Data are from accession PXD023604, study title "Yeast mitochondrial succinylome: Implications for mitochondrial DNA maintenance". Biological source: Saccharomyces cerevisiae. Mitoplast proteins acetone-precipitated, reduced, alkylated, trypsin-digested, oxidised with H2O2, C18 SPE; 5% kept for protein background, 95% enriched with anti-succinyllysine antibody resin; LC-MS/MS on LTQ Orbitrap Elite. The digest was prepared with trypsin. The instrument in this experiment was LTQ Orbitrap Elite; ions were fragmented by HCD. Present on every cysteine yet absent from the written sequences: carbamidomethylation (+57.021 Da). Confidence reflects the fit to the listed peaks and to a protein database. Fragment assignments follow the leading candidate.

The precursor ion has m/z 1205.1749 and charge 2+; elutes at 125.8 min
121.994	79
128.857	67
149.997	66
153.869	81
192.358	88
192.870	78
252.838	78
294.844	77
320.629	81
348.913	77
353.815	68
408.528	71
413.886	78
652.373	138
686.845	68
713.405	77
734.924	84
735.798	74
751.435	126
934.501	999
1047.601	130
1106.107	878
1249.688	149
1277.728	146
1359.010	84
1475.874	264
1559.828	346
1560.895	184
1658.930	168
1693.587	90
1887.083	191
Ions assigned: 934.501: y9, 1047.601: y10 +I, 1559.828: y15, 1658.930: y16 +V, 1106.107: y20^2, 751.435: b6, 1249.688: b11, 1475.874: b13 +LI, 652.373: internal PQVK(succ)V
Top hit: VVPQVK(succ)VGDQVLIPQFGGSTIK [0.90]
Calculated mass: 2408.3315 Da
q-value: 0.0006
Source protein: 10 kDa heat shock protein, mitochondrial (HSP10, P38910)